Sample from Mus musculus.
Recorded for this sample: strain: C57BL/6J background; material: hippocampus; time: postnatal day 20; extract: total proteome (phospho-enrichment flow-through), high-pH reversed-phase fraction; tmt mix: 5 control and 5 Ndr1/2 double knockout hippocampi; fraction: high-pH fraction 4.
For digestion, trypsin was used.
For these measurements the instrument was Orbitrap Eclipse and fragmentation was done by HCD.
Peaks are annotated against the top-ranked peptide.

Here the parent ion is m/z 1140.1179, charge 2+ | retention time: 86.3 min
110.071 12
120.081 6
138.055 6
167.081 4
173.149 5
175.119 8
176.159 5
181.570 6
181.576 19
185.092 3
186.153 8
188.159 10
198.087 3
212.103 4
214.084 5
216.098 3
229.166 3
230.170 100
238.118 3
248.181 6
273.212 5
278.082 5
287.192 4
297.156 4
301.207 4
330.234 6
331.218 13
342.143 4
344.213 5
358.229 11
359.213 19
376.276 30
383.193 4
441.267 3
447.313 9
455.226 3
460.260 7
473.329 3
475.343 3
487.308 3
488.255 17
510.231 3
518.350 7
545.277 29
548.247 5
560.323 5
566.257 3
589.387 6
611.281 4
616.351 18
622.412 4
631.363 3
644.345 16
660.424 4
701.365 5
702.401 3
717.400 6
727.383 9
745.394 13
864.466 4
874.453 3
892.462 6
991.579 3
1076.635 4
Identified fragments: y1 = 376.276, y2 = 447.313, y3 = 518.350, y4 = 589.387, y5 = 660.424, b1 = 359.213, b2 = 488.255, b3 = 545.277, b4 = 644.345, b5 = 745.394, b6 = 892.462, b5-H2O = 727.383, b6-H2O = 874.453, a1 = 331.218, a2 = 460.260, a4 = 616.351, a5 = 717.400, a6 = 864.466, internal SAG-H2O = 198.087, internal SAG = 216.098, Imm-F = 120.081, cleaved tag = 230.170
Best hit: (+229.16)-EEGVTFPSAGSQTVAAAAK(+229.16)
Probability: 0.99
Molecular formula: C94[13C]8H165N23[15N]2O33 | Calculated mass: 2278.2211 Da | Error: +0.1 ppm | Matched intensity: 60% | Bond coverage: 11 of 18 | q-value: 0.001 | Protein: Signal transducing adapter molecule 2 (Stam2, O88811) | Measured neutral mass: 2278.221 Da